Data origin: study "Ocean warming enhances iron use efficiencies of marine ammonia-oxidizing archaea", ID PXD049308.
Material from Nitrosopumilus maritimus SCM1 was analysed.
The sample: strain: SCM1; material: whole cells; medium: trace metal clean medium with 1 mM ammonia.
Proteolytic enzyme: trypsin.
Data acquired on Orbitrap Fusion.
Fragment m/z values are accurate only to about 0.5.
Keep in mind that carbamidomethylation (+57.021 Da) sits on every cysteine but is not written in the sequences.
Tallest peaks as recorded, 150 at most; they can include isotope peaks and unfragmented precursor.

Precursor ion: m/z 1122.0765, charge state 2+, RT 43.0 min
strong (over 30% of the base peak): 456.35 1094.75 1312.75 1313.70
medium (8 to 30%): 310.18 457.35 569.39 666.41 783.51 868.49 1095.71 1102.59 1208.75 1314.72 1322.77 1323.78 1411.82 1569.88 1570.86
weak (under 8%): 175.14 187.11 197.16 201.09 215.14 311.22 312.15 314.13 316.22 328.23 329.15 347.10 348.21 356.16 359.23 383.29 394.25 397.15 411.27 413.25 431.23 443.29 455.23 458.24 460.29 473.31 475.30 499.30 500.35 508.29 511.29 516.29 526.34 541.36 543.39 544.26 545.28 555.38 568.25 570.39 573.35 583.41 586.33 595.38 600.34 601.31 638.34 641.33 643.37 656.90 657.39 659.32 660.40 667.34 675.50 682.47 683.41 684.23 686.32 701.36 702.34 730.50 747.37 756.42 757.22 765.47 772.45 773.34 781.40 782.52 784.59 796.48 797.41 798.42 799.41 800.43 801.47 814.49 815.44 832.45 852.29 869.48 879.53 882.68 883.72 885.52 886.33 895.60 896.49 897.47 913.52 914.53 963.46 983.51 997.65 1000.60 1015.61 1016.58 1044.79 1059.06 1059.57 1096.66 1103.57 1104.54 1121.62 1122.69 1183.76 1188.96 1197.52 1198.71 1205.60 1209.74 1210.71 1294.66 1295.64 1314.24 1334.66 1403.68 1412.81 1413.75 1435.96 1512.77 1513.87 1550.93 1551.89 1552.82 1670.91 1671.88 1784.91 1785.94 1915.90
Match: ITIMNTGTVPISFSDASYGLR 99%
Modified residues: none; Chemical formula: C99H159N25O32S; Calculated monoisotopic mass: 2242.1304 Da; Share of listed intensity explained: 42%; Backbone bonds with an ion: 16 of 20; Protein match: Intracellular proteinase inhibitor BsuPI domain-containing protein (Nmar_0407, A9A5A4); Precursor neutral mass: 2242.138 Da; Order not fixed by the main ion series: I1-T2, P10-I11, Y18-L20
Annotated peaks:
- 1312.75: y12
- 1313.70: y12 isotope
- 1102.59: y10
- 666.41: y6
- 868.49: y8
- 1411.82: y13
- 310.18: b3-H2O
- 1570.86: y15 isotope
- 1569.88: y15
- 1103.57: y10 isotope
- 1671.88: y16 isotope
- 1670.91: y16
- 1412.81: y13 isotope
- 869.48: y8 isotope
- 1015.61: y9
- 914.53: b9-NH3
- 814.49: b8-H2O
- 1512.77: y14
- 175.14: y1
- 657.39: b6-NH3
- 667.34: y6 isotope
- 1295.64: y12-NH3
- 1785.94: y17 isotope
- 1784.91: y17
- 1551.89: y15-H2O
- 215.14: b2
- 913.52: b9-H2O
- 1294.66: y12-H2O
- 832.45: b8
- 555.38: b5-H2O
- 508.29: y4
- 781.40: y7
- 595.38: y5
- 1513.87: y14 isotope
- 197.16: b2-H2O
- 573.35: b5
- 1915.90: y18
- 187.11: a2
- 1016.58: y9 isotope